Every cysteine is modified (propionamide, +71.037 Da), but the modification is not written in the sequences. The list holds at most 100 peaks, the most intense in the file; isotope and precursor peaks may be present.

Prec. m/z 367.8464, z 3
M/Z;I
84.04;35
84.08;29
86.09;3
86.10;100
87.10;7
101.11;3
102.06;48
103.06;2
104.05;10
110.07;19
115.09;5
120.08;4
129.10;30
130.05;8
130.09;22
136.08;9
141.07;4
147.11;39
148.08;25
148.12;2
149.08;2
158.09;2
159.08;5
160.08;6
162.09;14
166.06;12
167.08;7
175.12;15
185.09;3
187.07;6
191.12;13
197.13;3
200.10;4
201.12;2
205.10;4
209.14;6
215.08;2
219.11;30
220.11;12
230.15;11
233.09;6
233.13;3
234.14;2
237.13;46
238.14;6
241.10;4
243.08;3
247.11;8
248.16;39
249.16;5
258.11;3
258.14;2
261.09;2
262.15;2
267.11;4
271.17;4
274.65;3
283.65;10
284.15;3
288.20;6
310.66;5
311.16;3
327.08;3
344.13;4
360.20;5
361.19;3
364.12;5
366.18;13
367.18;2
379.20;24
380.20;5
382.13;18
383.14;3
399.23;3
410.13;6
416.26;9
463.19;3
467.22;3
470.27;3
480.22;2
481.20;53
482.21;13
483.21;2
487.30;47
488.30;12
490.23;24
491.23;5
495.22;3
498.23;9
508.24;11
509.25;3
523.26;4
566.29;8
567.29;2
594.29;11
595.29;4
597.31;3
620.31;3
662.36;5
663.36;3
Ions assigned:
L/I immonium	86.10
b4	481.20
E immonium	102.06
b2	237.13
y1	147.11
y2	248.16
E-18 immonium	84.04
y1-18	129.10
K-17 immonium	84.08
y4-18	490.23
y3	379.20
y1-17	130.09
H immonium	110.07
int(HED)	382.13
b4 iso1	482.21
b3	366.18
y4	508.24
b5	594.29
y2-18	230.15
M immonium	104.05
a5	566.29
L/I immonium iso1	87.10
b2 iso1	238.14
int(MT)	233.09
a2	209.14
y4-18 iso1	491.23
int(HED-18)	364.12
y3 iso1	380.20
y2 iso1	249.16
b4(2+)	241.10
int(MT-28)	205.10
int(HE)	267.11
b5 iso1	595.29
int(HED) iso1	383.14
b4-18	463.19
y3-18	361.19
y4 iso1	509.25
int(EM-18)	243.08
int(HEDI)	495.22
K immonium	101.11
int(MT-18)	215.08
E immonium iso1	103.06
b3 iso1	367.18
int(EM)	261.09
a5 iso1	567.29
y1 iso1	148.12
b4 iso2	483.21
Matches: {"VHEDIEMTK": "near certain, 99%"}
Modifications: none
Elemental formula: C46H76N12O17S
Monoisotopic mass: 1100.5172 Da
Precursor error: +0.1 ppm
Share of listed intensity explained: 66%
Backbone bonds with an ion: 7 of 8
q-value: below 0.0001
Precursor neutral mass: 1100.517 Da
Residues whose order the peaks leave open: V1-H2

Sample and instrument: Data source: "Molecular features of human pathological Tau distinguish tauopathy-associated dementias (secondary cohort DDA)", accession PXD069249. The analysed material came from Homo sapiens. Pathological Tau was isolated from post-mortem brain tissue of people with different tauopathies to find disease-specific molecular features. This subset compares progressive supranuclear palsy, corticobasal degeneration and Pick's disease in one brain region (Brodmann area 39). Proteolysis: trypsin. Instrument: Q Exactive HF; fragmentation: HCD.